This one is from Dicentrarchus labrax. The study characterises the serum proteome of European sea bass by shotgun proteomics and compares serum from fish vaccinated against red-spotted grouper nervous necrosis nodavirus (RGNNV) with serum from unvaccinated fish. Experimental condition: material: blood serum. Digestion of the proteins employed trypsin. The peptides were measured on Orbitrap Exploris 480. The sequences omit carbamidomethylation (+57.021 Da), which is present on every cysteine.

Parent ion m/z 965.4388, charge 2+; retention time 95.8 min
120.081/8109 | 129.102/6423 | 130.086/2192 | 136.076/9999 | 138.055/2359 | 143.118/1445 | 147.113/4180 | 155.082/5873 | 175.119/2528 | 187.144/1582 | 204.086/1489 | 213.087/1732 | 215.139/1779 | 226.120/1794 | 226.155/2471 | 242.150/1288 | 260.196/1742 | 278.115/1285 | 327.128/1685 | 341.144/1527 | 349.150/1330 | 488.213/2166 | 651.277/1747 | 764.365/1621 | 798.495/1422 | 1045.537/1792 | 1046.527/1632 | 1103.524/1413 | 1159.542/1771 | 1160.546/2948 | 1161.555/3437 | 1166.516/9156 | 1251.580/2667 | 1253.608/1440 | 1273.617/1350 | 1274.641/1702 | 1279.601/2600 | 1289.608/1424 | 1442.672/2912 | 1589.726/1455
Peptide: DPQFYLPIDCDDIYR [high, 90%]
PTMs: only the fixed ones; Calculated monoisotopic mass: 1928.8615 Da; Cleavages seen: 6 of 14; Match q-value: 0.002; Termini: one end was not made by the enzyme; Residues the ladder does not order: D1-P2, P7-Y14
Matched peaks: 120.081 [immonium F]; 136.076 [immonium Y]; 175.119 [y1]; 213.087 [b2]; 226.120 [int PQ]; 341.144 [b3]; 488.213 [b4]; 651.277 [b5]; 764.365 [b6]; 1166.516 [y9]; 1279.601 [y10]; 1442.672 [y11]; 1589.726 [y12]